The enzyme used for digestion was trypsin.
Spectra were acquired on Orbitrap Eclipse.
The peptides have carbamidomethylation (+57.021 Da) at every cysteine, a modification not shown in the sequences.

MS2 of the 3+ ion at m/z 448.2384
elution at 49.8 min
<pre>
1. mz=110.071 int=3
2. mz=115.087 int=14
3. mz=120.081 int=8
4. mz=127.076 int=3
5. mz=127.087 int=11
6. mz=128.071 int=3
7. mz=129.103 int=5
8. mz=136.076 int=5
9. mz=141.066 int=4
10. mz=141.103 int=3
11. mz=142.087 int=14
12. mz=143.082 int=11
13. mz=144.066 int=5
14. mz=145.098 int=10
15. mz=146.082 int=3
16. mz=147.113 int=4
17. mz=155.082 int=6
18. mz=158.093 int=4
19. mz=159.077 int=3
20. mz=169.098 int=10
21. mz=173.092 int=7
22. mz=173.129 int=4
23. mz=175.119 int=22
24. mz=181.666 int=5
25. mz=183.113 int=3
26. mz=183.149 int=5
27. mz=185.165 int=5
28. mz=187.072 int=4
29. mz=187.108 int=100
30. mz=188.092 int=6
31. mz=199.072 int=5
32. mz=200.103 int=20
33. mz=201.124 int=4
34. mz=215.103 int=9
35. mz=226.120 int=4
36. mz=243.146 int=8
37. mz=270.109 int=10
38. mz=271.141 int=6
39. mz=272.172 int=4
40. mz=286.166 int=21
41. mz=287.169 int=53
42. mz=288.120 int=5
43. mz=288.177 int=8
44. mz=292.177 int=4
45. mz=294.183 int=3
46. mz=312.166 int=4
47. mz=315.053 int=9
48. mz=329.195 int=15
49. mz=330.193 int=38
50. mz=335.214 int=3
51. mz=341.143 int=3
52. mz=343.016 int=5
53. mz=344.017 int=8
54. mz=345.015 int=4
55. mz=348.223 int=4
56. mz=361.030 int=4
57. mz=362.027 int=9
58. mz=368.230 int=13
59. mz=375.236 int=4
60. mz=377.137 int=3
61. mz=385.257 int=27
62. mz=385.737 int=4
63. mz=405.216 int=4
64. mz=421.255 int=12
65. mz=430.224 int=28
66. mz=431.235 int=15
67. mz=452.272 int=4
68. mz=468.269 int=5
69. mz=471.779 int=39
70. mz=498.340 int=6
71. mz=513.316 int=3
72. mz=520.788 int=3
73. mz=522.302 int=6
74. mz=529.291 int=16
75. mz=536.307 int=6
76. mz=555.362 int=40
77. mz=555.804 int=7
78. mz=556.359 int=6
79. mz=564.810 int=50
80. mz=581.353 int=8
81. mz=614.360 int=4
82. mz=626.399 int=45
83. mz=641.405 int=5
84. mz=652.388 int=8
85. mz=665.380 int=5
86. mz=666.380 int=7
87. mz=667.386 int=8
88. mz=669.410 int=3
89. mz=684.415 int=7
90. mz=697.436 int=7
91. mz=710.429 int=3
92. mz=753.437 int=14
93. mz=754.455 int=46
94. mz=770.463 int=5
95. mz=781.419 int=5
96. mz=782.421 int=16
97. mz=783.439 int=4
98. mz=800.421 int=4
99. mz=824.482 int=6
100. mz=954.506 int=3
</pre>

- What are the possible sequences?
  DVADTATALRPGR
Conf.: highly likely, 90%

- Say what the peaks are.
  158.093 (y1-NH3) | 175.119 (y1) | 187.108 (a2) | 215.103 (b2) | 270.109 (internal ADT-H2O) | 288.120 (internal ADT) | 312.166 (y3-NH3) | 329.195 (y3) | 335.214 (y6²⁺) | 385.737 (y7²⁺) | 421.255 (y8²⁺) | 468.269 (y4-NH3) | 471.779 (y9²⁺) | 529.291 (y10²⁺) | 555.804 (y11-H2O²⁺) | 564.810 (y11²⁺) | 581.353 (y5-NH3) | 652.388 (y6-NH3) | 669.410 (y6) | 753.437 (y7-NH3) | 770.463 (y7) | 824.482 (y8-NH3)
Probable second peptide in the scan: AAGAAGIPIR (2+, m/z 448.77): 143.082 (b2) | 200.103 (b3) | 271.141 (b4) | 385.257 (y3) | 498.340 (y4) | 555.362 (y5) | 626.399 (y6) | 697.436 (y7) | 754.455 (y8)